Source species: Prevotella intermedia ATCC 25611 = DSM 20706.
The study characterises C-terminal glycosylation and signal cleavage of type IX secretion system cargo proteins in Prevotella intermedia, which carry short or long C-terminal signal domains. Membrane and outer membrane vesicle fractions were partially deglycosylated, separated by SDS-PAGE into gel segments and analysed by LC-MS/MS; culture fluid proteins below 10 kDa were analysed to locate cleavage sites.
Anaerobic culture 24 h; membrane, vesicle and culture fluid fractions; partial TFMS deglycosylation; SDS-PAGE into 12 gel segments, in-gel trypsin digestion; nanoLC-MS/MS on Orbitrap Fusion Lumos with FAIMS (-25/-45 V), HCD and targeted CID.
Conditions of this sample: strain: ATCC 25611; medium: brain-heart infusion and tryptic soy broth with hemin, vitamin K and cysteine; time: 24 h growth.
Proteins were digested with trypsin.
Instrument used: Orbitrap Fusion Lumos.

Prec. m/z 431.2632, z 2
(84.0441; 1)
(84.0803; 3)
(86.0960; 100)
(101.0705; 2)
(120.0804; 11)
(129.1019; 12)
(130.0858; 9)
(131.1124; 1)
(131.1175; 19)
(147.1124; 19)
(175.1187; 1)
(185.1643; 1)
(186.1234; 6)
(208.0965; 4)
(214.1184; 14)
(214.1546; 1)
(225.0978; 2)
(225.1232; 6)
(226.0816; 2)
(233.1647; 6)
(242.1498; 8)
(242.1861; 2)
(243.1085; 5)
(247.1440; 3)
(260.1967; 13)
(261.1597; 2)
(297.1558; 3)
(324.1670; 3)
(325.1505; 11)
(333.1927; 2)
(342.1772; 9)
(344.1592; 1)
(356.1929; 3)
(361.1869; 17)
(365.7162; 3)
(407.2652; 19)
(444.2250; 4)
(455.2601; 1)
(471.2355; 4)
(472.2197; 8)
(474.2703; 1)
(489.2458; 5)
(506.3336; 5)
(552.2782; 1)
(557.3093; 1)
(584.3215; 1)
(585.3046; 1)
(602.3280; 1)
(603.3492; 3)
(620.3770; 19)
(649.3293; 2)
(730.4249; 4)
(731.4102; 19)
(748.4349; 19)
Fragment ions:
imm(Q-17): 84.0441
imm(K-17): 84.0803
imm(L/I): 86.0960
imm(Q): 101.0705
imm(F): 120.0804
y1-18: 129.1019
y1-17: 130.0858
y1: 147.1124
NV-28 internal: 186.1234
NV internal: 214.1184
a2: 214.1546
b2-17: 225.1232
FI-28 internal: 233.1647
b2: 242.1498
y2-18: 242.1861
QN internal: 243.1085
VF internal: 247.1440
y2: 260.1967
FI internal: 261.1597
QNV internal: 342.1772
b3: 356.1929
NVF internal: 361.1869
y3: 407.2652
b4: 455.2601
NVFI internal: 474.2703
QNVF internal: 489.2458
y4: 506.3336
b5-18: 584.3215
b5-17: 585.3046
b5: 602.3280
y5-17: 603.3492
y5: 620.3770
y6-17: 731.4102
y6: 748.4349
Rank 1: IQNVFIK - 0.99
Modifications: none
Chemical formula: C41H68N10O10
Monoisotopic mass: 860.5120 Da
Mass error: -0.2 ppm
Bonds covered: 6 of 6
Precursor neutral mass: 860.512 Da
Residues the ladder does not order: none